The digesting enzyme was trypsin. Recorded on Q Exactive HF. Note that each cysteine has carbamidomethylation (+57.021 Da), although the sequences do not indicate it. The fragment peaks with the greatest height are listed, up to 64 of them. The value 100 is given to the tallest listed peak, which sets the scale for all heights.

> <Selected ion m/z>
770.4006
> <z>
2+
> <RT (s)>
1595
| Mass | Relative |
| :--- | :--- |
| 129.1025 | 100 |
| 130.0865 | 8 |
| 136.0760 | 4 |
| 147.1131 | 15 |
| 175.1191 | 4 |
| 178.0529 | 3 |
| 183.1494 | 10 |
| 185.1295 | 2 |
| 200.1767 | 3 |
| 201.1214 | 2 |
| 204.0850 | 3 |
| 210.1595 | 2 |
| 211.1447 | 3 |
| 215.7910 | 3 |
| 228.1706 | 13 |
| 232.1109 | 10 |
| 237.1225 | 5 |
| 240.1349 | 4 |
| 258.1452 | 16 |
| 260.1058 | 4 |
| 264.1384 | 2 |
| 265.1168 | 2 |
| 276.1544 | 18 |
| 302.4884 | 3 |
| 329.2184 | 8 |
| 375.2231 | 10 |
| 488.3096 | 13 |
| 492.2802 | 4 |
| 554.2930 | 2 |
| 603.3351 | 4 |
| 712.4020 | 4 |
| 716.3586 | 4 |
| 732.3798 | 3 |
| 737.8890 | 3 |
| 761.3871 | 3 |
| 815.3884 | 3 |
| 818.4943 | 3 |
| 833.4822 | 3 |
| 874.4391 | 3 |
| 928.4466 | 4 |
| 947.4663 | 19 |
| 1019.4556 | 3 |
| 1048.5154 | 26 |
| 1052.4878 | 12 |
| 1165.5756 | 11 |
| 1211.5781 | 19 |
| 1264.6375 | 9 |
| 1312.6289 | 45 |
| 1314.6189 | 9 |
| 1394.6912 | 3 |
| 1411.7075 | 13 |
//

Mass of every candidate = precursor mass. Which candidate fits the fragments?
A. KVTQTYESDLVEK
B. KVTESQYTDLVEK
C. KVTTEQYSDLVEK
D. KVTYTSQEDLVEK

The peptide is KVTYTSQEDLVEK (D).

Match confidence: 99%
Assigned peaks: y1 at 147.1131; y2 at 276.1544; y3 at 375.2231; y4 at 488.3096; y5 at 603.3351; y6 at 732.3798; y8 at 947.4663; y9 at 1048.5154; y10 at 1211.5781; y11 at 1312.6289; y12 at 1411.7075; b2 at 228.1706; b3 at 329.2184; b4 at 492.2802; b9 at 1052.4878; b10 at 1165.5756; b11 at 1264.6375; y1-18 at 129.1025; y1-17 at 130.0865; y2-18 at 258.1452; b2-18 at 210.1595; b2-17 at 211.1447; a2 at 200.1767; precursor-18^2 at 761.3871; int. VT at 201.1214; int. TY-28 at 237.1225; int. TY at 265.1168; Imm-Y at 136.0760